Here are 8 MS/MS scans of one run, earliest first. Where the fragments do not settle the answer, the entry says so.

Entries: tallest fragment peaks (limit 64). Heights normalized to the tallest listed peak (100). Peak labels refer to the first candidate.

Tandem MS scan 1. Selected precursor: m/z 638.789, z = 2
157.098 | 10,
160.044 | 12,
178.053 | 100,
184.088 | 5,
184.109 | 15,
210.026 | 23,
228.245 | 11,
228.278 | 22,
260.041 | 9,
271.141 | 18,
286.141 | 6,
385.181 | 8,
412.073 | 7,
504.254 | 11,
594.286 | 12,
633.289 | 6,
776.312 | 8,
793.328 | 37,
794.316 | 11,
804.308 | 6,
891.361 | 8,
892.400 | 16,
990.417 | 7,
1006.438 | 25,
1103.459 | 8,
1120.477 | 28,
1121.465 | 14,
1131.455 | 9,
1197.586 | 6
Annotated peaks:
ion	m/z
y6	804.308
y7	891.361
y8	990.417
b2	157.098
b3	286.141
Matches:
1) GVEVSEEHM(ox)DK isolated at M+1: 55%

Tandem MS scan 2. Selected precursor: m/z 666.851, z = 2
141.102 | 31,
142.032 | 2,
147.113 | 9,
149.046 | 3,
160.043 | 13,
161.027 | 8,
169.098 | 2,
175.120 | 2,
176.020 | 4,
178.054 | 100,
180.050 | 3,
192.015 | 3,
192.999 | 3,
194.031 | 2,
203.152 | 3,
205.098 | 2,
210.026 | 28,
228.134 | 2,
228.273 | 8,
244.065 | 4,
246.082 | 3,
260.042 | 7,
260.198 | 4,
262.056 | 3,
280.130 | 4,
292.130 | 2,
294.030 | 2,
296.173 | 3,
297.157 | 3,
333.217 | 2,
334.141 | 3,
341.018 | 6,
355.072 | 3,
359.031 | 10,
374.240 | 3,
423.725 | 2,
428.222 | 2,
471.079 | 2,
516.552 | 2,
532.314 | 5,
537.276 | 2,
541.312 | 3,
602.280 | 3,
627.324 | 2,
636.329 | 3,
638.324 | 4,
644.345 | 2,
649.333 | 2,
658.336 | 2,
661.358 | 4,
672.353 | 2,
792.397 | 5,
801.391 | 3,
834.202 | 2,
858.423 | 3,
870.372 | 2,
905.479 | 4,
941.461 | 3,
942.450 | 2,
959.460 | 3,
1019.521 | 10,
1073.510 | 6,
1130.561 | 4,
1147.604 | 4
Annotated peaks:
ion	m/z
y1	147.113
y2	260.198
y3	374.240
y5	532.314
y6	661.358
y7	792.397
y8	905.479
y9	1019.521
b3	428.222
b4	541.312
b5	672.353
b6	801.391
b7	858.423
b8	959.460
b9	1073.510
y10-NH3	1130.561
b2-H2O	296.173
b2-NH3	297.157
b8-H2O	941.461
b8-NH3	942.450
prec-NH3²⁺	658.336
Matches:
1) (cam)-KQNLMEGTNIK: 60%
2) K(cam)QNLMEGTNIK: 15%

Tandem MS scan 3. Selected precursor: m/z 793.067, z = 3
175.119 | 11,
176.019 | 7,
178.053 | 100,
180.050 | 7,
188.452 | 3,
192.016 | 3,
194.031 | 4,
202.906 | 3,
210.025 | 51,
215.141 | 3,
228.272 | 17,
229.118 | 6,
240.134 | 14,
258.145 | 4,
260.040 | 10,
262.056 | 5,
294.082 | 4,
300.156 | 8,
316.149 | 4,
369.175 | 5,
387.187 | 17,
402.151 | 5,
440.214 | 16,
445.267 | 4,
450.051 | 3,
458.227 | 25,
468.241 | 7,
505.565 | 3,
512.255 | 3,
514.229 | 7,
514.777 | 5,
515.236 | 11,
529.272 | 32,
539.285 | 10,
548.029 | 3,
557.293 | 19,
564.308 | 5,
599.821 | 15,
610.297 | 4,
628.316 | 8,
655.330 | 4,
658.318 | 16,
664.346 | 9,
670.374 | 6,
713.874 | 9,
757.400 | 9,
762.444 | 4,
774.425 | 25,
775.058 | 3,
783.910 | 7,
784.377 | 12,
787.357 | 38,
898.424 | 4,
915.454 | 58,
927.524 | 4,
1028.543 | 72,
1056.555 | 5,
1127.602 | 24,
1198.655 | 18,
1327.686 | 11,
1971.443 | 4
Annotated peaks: no ion series assigned
Matches: no confident match

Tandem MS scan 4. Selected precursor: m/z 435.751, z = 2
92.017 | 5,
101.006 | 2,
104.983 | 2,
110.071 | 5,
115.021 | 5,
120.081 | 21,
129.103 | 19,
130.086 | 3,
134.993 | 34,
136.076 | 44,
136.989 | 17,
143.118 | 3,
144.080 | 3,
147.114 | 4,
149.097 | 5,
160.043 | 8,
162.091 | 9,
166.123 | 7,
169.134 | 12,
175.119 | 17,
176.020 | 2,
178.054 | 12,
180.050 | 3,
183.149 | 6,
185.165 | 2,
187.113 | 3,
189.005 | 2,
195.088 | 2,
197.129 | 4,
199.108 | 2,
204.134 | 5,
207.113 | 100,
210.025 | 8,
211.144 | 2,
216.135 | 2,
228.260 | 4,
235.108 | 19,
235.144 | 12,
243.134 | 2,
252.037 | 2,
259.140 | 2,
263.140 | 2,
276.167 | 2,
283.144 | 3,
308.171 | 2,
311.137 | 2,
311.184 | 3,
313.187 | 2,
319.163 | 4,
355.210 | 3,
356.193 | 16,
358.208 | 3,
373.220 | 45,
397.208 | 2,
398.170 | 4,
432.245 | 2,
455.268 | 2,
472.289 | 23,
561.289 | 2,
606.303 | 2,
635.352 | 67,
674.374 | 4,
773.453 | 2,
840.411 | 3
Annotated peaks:
ion	m/z
y1	147.114
y2	204.134
y3	319.163
y4	432.245
y5	561.289
y6	674.374
y7	773.453
b2	197.129
y1-H2O	129.103
y1-NH3	130.086
a2	169.134
Matches:
1) PVLEIDGK: 90%
Modified residues: none
Molecular formula: C39H67N9O13
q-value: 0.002

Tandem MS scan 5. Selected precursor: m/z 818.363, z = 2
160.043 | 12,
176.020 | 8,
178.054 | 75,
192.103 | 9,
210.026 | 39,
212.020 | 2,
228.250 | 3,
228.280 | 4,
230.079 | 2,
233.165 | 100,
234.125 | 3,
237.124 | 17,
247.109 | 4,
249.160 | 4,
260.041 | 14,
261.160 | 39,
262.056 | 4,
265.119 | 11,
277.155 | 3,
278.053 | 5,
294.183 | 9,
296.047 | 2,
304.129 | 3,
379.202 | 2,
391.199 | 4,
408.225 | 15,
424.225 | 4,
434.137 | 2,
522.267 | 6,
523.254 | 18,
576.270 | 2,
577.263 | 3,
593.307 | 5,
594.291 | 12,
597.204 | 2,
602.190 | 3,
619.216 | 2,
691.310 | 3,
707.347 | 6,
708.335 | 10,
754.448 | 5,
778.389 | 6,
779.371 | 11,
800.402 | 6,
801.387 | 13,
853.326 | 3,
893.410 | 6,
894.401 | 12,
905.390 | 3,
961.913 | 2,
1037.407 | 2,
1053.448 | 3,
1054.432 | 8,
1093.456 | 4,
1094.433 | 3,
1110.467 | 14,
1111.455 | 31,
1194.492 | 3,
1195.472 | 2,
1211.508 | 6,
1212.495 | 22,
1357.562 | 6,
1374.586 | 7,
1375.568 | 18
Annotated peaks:
ion	m/z
y2	294.183
y3	408.225
y4	523.254
y5	594.291
y6	708.335
y7	779.371
y8	894.401
y9	1054.432
y10	1111.455
y11	1212.495
y12	1375.568
b2	261.160
b3	424.225
y2-NH3	277.155
y3-NH3	391.199
y5-NH3	577.263
y6-NH3	691.310
y9-NH3	1037.407
y10-NH3	1094.433
y11-H2O	1194.492
y11-NH3	1195.472
y12-H2O	1357.562
a2	233.165
int. N(deam)N	230.079
int. YT-CO	237.124
int. YT-H2O	247.109
int. YT	265.119
int. TGC(cam)D	434.137
Matches:
1) FIYTGC(cam)DANAN(deam)NFK: 95%
Modified residues: carbamidomethylation on C6 and deamidation on N11
Molecular formula: C72H102N18O24S
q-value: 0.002

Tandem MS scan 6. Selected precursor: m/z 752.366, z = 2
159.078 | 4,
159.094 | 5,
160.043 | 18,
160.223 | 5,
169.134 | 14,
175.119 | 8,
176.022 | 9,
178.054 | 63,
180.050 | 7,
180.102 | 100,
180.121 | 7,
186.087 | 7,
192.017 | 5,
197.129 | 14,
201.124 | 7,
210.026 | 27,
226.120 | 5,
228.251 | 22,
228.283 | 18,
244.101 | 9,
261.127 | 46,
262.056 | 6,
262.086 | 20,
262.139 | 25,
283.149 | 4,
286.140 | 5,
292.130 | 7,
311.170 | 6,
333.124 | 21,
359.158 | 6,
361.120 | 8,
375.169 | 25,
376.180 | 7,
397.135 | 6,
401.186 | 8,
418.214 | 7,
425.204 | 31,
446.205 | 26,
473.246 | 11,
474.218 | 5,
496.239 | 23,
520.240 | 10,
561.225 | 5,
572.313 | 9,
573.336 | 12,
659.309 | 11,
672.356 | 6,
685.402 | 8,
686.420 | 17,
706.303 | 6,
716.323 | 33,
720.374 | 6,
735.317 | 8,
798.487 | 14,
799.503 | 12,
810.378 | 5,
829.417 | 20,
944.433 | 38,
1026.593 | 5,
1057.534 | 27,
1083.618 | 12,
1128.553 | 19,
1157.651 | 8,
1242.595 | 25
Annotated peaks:
ion	m/z
y2	262.139
y3	425.204
y4	496.239
y5	659.309
y6	716.323
y8	944.433
y10	1128.553
y11	1242.595
b2	261.127
b3	375.169
b4	446.205
b2-CH4SO	197.129
b3-CH4SO	311.170
a4	418.214
int. DLG	286.140
int. GYA	292.130
int. M(ox)NA	333.124
Matches:
1) IM(ox)NAIDLGYAYDK isolated at M+1: 99%
Modified residues: oxidation on M2
Molecular formula: C67H103N15O22S
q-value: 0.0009

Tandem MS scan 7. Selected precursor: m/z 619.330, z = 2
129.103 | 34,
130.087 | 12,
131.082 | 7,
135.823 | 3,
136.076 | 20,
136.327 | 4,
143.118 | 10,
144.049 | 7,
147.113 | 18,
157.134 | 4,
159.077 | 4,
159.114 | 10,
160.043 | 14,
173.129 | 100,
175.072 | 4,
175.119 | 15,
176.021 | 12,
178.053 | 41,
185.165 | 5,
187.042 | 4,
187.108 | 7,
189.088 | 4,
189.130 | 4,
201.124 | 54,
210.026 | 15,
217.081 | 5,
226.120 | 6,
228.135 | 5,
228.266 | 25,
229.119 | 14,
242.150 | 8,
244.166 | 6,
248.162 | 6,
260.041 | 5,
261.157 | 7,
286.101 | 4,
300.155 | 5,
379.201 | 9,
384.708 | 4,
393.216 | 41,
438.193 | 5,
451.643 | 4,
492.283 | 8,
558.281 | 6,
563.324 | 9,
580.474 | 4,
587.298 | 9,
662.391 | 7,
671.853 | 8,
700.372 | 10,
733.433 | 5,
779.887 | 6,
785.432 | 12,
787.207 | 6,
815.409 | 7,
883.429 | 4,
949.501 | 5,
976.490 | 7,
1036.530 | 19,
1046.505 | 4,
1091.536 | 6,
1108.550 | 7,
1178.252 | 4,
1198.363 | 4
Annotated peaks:
ion	m/z
y1	147.113
y2	248.162
y3	379.201
y4	492.283
y5	563.324
y6	662.391
y7	733.433
y9	949.501
y10	1036.530
b2	201.124
y1-H2O	129.103
y1-NH3	130.087
a2	173.129
int. AVA	242.150
int. EAV	300.155
Matches:
1) SISSEAVAIMTK isolated at M+1: 99%
Modified residues: none
Molecular formula: C52H93N13O19S
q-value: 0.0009

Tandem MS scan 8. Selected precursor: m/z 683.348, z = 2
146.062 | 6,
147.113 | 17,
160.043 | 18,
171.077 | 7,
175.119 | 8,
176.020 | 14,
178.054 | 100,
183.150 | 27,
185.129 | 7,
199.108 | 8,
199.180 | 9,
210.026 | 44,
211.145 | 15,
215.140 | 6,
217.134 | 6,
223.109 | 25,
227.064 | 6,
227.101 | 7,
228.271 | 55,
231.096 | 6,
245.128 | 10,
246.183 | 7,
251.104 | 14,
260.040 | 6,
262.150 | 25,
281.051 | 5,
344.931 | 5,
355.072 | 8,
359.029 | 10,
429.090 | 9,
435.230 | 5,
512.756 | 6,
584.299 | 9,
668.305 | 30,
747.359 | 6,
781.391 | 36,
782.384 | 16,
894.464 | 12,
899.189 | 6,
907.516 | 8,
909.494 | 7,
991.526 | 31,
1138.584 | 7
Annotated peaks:
ion	m/z
y1	175.119
y2	262.150
y5	668.305
y6	781.391
y7	894.464
y8	991.526
y9	1138.584
b2	227.101
b5	584.299
y2-NH3	245.128
a2	199.108
Matches:
1) EPFPIIYQDSR isolated at M+1: 99%
Modified residues: none
Molecular formula: C63H93N15O19
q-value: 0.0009

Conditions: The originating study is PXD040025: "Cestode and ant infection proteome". Organism(s): Temnothorax nylanderi. Haemolymph in ammonium bicarbonate, reduced (DTT), alkylated (iodoacetamide), LysC/trypsin digested, C18 StageTip; nanoLC 50 cm C18, 90 min gradient, Orbitrap Exploris 480 Top20 DDA with HCD. Digestion protease: trypsin. Frag. method: HCD.